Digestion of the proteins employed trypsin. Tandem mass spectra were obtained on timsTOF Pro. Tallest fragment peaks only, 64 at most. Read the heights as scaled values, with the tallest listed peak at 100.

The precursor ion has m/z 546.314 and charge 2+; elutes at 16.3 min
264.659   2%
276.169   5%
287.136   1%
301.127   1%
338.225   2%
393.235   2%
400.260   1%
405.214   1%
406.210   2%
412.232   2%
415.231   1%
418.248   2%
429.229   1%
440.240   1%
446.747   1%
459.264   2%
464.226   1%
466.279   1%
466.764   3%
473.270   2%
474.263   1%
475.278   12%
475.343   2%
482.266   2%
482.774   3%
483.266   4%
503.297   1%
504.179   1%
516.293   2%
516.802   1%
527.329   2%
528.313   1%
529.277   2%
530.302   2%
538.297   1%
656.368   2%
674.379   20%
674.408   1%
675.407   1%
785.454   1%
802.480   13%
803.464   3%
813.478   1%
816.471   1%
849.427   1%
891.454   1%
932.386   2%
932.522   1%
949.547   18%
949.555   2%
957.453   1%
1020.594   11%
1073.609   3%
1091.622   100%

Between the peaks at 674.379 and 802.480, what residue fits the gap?
Measured gap 128.101 versus residue mass 128.095: a match to lysine (K).

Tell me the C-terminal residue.
The residue is lysine (K).

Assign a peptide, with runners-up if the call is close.
* AAFKELREK - 0.99

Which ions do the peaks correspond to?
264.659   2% y4-NH3++
276.169   5% ?
287.136   1% ?
301.127   1% ?
338.225   2% ?
393.235   2% y6-NH3++
400.260   1% ?
405.214   1% int. FKE
406.210   2% ?
412.232   2% ?
415.231   1% y3-NH3
418.248   2% b4
429.229   1% ?
440.240   1% ?
446.747   1% ?
459.264   2% ?
464.226   1% ?
466.279   1% y7-H2O++
466.764   3% y7-NH3++
473.270   2% b8++
474.263   1% ?
475.278   12% y7++
475.343   2% ?
482.266   2% ?
482.774   3% ?
483.266   4% ?
503.297   1% ?
504.179   1% ?
516.293   2% ?
516.802   1% ?
527.329   2% y4-H2O
528.313   1% y4-NH3
529.277   2% b5-H2O
530.302   2% ?
538.297   1% ?
656.368   2% y5-H2O
674.379   20% y5
674.408   1% ?
675.407   1% ?
785.454   1% y6-NH3
802.480   13% y6
803.464   3% ?
813.478   1% ?
816.471   1% b7
849.427   1% ?
891.454   1% ?
932.386   2% ?
932.522   1% y7-NH3
949.547   18% y7
949.555   2% ?
957.453   1% ?
1020.594   11% y8
1073.609   3% ?
1091.622   100% precursor

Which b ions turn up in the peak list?
b4, b7 and b8.

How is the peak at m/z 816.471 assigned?
The peak at m/z 816.471 comes from b7, that is, the first 7 residues (AAFKELR), charge 1+.